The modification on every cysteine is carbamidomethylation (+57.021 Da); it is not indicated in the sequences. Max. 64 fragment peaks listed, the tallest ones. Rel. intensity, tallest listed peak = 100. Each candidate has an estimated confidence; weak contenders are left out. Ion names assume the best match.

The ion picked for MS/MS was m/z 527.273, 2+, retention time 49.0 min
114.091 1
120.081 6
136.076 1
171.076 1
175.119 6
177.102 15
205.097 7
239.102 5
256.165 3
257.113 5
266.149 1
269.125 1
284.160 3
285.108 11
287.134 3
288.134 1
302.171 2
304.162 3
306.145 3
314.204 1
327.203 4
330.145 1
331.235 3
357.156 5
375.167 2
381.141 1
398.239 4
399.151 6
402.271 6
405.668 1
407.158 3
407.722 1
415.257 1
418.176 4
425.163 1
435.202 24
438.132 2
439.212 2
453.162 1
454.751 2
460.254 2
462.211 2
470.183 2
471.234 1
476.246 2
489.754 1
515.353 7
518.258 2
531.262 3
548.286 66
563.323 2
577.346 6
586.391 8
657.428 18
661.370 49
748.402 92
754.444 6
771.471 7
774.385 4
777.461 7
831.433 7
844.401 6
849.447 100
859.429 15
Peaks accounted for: 175.119 is y1, 304.162 is y2, 435.202 is y3, 548.286 is y4, 661.370 is y5, 748.402 is y6, 849.447 is y7, 205.097 is b2, 306.145 is b3, 287.134 is y2-NH3, 418.176 is y3-NH3, 531.262 is y4-NH3, 831.433 is y7-H2O, 489.754 is y8-H2O 2+, 288.134 is b3-H2O, 375.167 is b4-H2O, 177.102 is a2, 284.160 is int(TSL-H2O), 302.171 is int(TSL), 415.257 is int(TSLL), 120.081 is F immonium
Likeliest peptide: GFTSLLMER
How sure: 0.99
Modified residues: none; Molecular formula: C46H76N12O14S; Intensity explained: 70%; Bonds covered: 7 of 8; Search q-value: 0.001; Observed mass: 1052.531 Da; Peptide ends: one end was not made by the enzyme

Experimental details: Sample species: Bos taurus. Recorded for this sample: material: purified brain tubulin; treatment: none (purified tubulin). For digestion, trypsin was used. Spectra from Q Exactive HF.